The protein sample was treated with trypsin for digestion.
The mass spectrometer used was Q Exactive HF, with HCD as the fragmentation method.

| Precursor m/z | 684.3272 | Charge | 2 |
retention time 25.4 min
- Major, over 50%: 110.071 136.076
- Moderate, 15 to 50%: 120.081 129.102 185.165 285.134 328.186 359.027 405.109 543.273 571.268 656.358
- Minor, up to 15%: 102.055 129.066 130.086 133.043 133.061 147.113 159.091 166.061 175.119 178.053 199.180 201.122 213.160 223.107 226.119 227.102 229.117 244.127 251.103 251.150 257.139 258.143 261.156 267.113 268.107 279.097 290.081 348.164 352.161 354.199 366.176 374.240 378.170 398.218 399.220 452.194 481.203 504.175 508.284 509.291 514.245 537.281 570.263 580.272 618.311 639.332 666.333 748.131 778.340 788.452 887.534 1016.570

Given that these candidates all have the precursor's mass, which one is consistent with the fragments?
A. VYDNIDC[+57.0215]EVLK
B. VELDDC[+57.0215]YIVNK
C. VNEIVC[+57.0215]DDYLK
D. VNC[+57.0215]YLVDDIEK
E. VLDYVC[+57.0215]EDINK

(E)

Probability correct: 0.99
Ion assignments: y1 +K = 147.113, y2 +N = 261.156, y3 +I = 374.240, y5 +ED = 618.311, y6 +C[+57.0215] = 778.340, b2 +VL = 213.160, b3 +D = 328.186, y1-18 = 129.102, y1-17 = 130.086, y2-17 = 244.127, a2 = 185.165, internal C[+57.0215]ED = 405.109, internal VC[+57.0215]ED = 504.175, immonium E = 102.055, immonium C(cam) = 133.043, immonium Y = 136.076